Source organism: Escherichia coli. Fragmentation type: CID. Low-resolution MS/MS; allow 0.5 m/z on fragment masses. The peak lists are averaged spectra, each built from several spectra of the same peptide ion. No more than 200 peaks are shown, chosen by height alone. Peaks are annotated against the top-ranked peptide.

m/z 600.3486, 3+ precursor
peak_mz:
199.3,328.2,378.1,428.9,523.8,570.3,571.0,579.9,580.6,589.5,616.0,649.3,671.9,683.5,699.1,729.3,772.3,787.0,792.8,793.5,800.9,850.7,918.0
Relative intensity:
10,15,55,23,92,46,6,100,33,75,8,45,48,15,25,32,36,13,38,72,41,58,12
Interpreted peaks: 378.1 (y8^2) | 579.9 (y11^2) | 671.9 (y13^2) | 792.8 (y15^2) | 850.7 (y16^2) | 570.3 (b5) | 699.1 (b13^2) | 571.0 (y11-18^2) | 523.8 (y10^2 or b9^2)
Suggested sequence: VDELLALYKPGVVSPAK (90%)
Mods: none | Monoisotopic mass: 1798.0240 Da | Share of listed intensity explained: 52% | Backbone bonds with an ion: 7 of 16 | Source protein: DNA adenine methylase (dam, P0AEE8) | Residues whose order the peaks leave open: E3-L4, L7-K9, P10-V13, S14-K17